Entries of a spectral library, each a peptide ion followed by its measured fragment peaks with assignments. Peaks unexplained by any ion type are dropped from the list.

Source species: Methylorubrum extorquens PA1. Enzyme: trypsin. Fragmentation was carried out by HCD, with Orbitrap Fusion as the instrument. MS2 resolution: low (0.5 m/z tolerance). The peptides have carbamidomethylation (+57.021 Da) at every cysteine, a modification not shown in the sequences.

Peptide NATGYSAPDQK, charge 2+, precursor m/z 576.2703
129.19	16% y1-H2O
136.15	31% Y immonium
158.11	100% a2
186.09	67% b2
257.14	19% y2-H2O
269.08	10% b3-H2O
275.21	34% y2
287.24	23% b3
469.31	9% y4-H2O
474.90	31% y9-H2O++
487.32	91% y4
488.40	19% y4 13C
558.24	42% y5
645.40	62% y6
646.33	25% y6 13C
808.43	20% y7
865.48	67% y8
866.44	18% y8 13C
966.54	45% y9
967.55	15% y9 13C
Conf.: firm

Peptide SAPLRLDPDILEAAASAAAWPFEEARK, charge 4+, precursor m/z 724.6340
131.22	17% a2
531.84	29% y8++
540.10	40% b10++
596.57	43% b11++
602.94	19% y10++
638.63	29% b6 or y11++
660.98	22% b12++
696.87	42% b13++
717.61	39% y13++
753.26	53% y14++
788.72	55% y15++
852.87	17% y16++
876.53	100% y7
877.50	37% y7 13C
965.66	45% b9
966.56	20% b9 13C
1062.66	25% y8
1078.60	25% b10
Conf.: firm

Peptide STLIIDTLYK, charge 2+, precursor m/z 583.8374
130.10	11% y1-NH3
136.12	15% Y immonium
171.08	22% b2-H2O
189.19	28% b2
302.06	45% b3
310.10	29% y2
415.22	13% b4
423.26	9% y3
524.41	17% y4
540.45	11% y9++
639.36	41% y5
640.33	17% y5 13C
752.46	100% y6
753.57	31% y6 13C
865.64	65% y7
866.65	17% y7 13C
978.69	35% y8
Conf.: firm

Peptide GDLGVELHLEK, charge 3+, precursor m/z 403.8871
129.15	100% y1-H2O
145.11	16% a2
147.06	18% y1
173.11	15% b2
286.06	18% b3 or b6++
320.52	14% y5++
385.12	13% y10+++ or y6++
389.23	28% y3
434.28	9% y7++
462.72	17% y8++
519.55	11% y9++
526.28	34% y4
527.38	11% y4 13C
639.46	17% y5
768.48	46% y6
769.49	21% y6 13C
Conf.: firm